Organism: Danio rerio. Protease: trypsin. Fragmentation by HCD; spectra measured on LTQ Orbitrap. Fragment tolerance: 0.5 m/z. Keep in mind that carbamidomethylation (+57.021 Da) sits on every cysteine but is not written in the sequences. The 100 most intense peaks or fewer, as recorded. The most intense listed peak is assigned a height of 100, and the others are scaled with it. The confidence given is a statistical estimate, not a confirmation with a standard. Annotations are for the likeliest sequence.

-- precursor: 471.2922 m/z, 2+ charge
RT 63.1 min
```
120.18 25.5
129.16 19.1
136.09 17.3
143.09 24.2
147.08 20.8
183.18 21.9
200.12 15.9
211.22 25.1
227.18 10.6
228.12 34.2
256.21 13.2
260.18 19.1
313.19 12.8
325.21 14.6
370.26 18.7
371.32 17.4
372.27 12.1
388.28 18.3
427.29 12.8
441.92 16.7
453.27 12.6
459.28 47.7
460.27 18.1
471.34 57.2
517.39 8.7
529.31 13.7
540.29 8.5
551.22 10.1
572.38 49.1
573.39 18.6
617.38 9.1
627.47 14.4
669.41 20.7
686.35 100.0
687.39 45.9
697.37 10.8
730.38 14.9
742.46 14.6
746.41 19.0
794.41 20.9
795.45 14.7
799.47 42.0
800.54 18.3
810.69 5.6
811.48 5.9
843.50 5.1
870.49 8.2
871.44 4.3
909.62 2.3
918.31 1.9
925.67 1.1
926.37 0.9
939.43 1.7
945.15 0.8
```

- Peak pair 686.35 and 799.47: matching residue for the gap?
  The residue mass of leucine or isoleucine (L/I) is 113.08, which matches the gap of 113.12.

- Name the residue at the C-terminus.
  K, lysine.

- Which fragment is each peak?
  * 147.08 = y1
* 260.18 = y2
* 388.28 = y3
* 459.28 = y4
* 572.38 = y5
* 686.35 = y6
* 799.47 = y7
* 870.49 = y8
* 143.09 = b2
* 256.21 = b3
* 129.16 = y1-H2O
* 669.41 = y6-NH3
* 228.12 = a3
* 370.26 = b4 or y3-H2O
* 460.27 = y4+i
* 573.39 = y5+i
* 687.39 = y6+i
* 800.54 = y7+i
* 871.44 = y8+i

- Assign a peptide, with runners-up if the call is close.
  AAINLAQLK 99%